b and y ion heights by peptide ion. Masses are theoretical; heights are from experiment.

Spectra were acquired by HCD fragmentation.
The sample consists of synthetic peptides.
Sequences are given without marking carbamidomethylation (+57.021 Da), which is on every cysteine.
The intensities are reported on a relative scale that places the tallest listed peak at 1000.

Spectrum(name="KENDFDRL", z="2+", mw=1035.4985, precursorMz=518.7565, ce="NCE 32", data=[(908.411, 1000, "y7"), (779.368, 820, "y6"), (550.298, 330, "y4"), (288.203, 240, "y2"), (665.325, 170, "y5"), (403.230, 70, "y3"), (487.215, 70, "b4"), (749.310, 70, "b6"), (258.145, 60, "b2"), (453.209, 40, "b7^2+"), (132.102, 20, "y1"), (372.188, 20, "b3"), (634.283, 10, "b5")])

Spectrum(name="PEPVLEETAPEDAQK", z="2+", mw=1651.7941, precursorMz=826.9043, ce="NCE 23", data=[(713.857, 1000, "y13^2+"), (687.331, 290, "y6"), (227.103, 180, "b2"), (1117.501, 150, "y10"), (1426.706, 150, "y13"), (536.308, 110, "b5"), (758.368, 110, "y7"), (859.416, 110, "y8"), (966.478, 110, "b9"), (988.458, 110, "y9"), (1230.585, 110, "y11"), (423.224, 100, "b4"), (665.350, 90, "b6"), (794.393, 70, "b7"), (346.208, 50, "y3"), (895.441, 50, "b8"), (461.235, 30, "y4"), (778.378, 30, "y14^2+"), (147.113, 20, "y1"), (275.171, 20, "y2"), (324.155, 20, "b3"), (1307.600, 20, "b12"), (1192.573, 10, "b11"), (1329.653, 10, "y12")])

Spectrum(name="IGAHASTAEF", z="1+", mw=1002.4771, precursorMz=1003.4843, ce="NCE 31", data=[(450.246, 1000, "b5"), (379.209, 810, "b4"), (838.405, 770, "b9"), (537.278, 490, "b6"), (638.326, 460, "b7"), (762.342, 340, "y7"), (709.363, 280, "b8")])

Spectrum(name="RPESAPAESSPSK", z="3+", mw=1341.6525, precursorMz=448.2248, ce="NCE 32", data=[(541.273, 1000, "b5"), (331.198, 380, "y3"), (705.341, 310, "y7"), (401.701, 280, "y8^2+"), (634.304, 280, "y6"), (470.236, 270, "b4"), (505.262, 220, "y5"), (709.363, 170, "b7"), (802.394, 120, "y8"), (418.230, 110, "y4"), (234.145, 70, "y2"), (147.113, 60, "y1"), (383.204, 60, "b3"), (254.161, 50, "b2"), (319.666, 50, "b6^2+"), (838.405, 30, "b8"), (271.140, 20, "b5^2+")])

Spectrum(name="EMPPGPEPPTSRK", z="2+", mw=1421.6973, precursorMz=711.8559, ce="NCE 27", data=[(581.814, 1000, "y11^2+"), (685.399, 80, "y6"), (1065.569, 60, "y10"), (261.090, 30, "b2"), (647.335, 30, "y12^2+"), (911.495, 20, "y8"), (968.516, 20, "y9"), (1162.621, 20, "y11"), (533.288, 10, "y10^2+")])

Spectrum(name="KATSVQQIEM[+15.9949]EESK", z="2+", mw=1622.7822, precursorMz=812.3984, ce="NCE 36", data=[(234.145, 1000, "y2"), (200.139, 481, "b2"), (768.308, 423, "y6"), (639.265, 404, "y5"), (147.113, 365, "y1"), (487.287, 327, "b5"), (492.230, 327, "y4"), (743.405, 327, "b7"), (881.392, 269, "y7"), (301.187, 231, "b3"), (363.187, 231, "y3"), (615.346, 231, "b6"), (985.531, 231, "b9"), (856.489, 192, "b8"), (1137.509, 192, "y9"), (1009.451, 173, "y8"), (388.219, 135, "b4"), (1323.610, 135, "y11"), (1236.578, 58, "y10"), (1424.657, 58, "y12")])

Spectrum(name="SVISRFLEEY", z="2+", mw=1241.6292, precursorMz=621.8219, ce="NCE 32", data=[(1056.536, 1000, "y8"), (932.520, 760, "b8"), (182.081, 740, "y1"), (943.452, 560, "y7"), (1061.563, 390, "b9"), (187.108, 380, "b2"), (803.477, 330, "b7"), (543.325, 150, "b5"), (690.393, 120, "b6"), (856.420, 70, "y6"), (311.124, 60, "y2"), (300.192, 50, "b3"), (387.224, 20, "b4")])

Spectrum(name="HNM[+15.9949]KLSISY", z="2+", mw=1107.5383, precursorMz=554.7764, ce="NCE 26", data=[(269.113, 1000, "y2"), (464.239, 550, "b8^2+"), (420.723, 500, "b7^2+"), (971.487, 460, "y8"), (840.440, 430, "b7"), (252.109, 340, "b2"), (182.081, 330, "y1"), (727.356, 300, "b6"), (640.324, 210, "b5"), (364.181, 170, "b6^2+"), (857.444, 150, "y7"), (927.472, 110, "b8"), (486.247, 80, "y8^2+"), (527.240, 80, "b4"), (382.197, 70, "y3"), (469.229, 60, "y4"), (582.313, 60, "y5"), (320.665, 50, "b5^2+"), (399.145, 50, "b3"), (710.408, 50, "y6")])

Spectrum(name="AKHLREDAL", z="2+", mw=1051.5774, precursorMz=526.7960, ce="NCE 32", data=[(427.230, 1000, "y7^2+"), (853.453, 830, "y7"), (716.394, 440, "y6"), (461.249, 220, "b8^2+"), (425.730, 210, "b7^2+"), (603.310, 170, "y5"), (200.139, 150, "b2"), (491.277, 130, "y8^2+"), (132.102, 60, "y1"), (850.453, 60, "b7"), (921.490, 50, "b8"), (337.198, 40, "b3"), (203.139, 30, "y2"), (450.282, 20, "b4"), (368.217, 10, "b6^2+"), (606.383, 10, "b5")])

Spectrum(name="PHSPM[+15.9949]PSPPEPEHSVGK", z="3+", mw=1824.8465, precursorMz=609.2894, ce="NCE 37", data=[(1076.537, 1000, "y10"), (566.239, 990, "b5"), (753.389, 960, "y7"), (235.119, 840, "b2"), (538.772, 610, "y10^2+"), (979.484, 580, "y9"), (283.623, 390, "b5^2+"), (322.151, 290, "b3"), (527.294, 260, "y5"), (204.134, 180, "y2"), (390.235, 180, "y4"), (377.198, 150, "y7^2+"), (490.246, 150, "y9^2+"), (375.666, 140, "b7^2+"), (750.324, 120, "b7"), (147.113, 110, "y1"), (882.432, 100, "y8"), (303.203, 50, "y3"), (419.204, 40, "b4"), (656.336, 40, "y6"), (1260.622, 40, "y12"), (210.106, 30, "b4^2+"), (424.192, 30, "b8^2+")])

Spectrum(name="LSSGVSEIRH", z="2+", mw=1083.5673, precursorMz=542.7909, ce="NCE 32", data=[(641.337, 1000, "y5"), (884.458, 640, "y8"), (971.490, 410, "y9"), (797.426, 330, "y7"), (156.077, 270, "y1"), (486.249, 260, "y9^2+"), (425.262, 220, "y3"), (442.733, 220, "y8^2+"), (201.123, 210, "b2"), (740.405, 190, "y6"), (554.305, 120, "y4"), (312.178, 90, "y2"), (399.217, 80, "y7^2+"), (321.172, 70, "y5^2+"), (345.177, 50, "b4"), (929.505, 40, "b9")])

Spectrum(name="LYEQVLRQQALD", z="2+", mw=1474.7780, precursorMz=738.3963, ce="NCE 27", data=[(615.336, 1000, "b10^2+"), (730.384, 1000, "y6"), (843.468, 793, "y7"), (579.817, 556, "b9^2+"), (277.155, 508, "b2"), (247.129, 460, "y2"), (1199.638, 413, "y10"), (1229.664, 365, "b10"), (942.537, 302, "y8"), (902.509, 270, "b7"), (1070.595, 254, "y9"), (1158.627, 254, "b9"), (633.324, 238, "b5"), (406.197, 175, "b3"), (1030.568, 175, "b8"), (515.788, 143, "b8^2+"), (534.256, 143, "b4"), (134.045, 63, "y1")])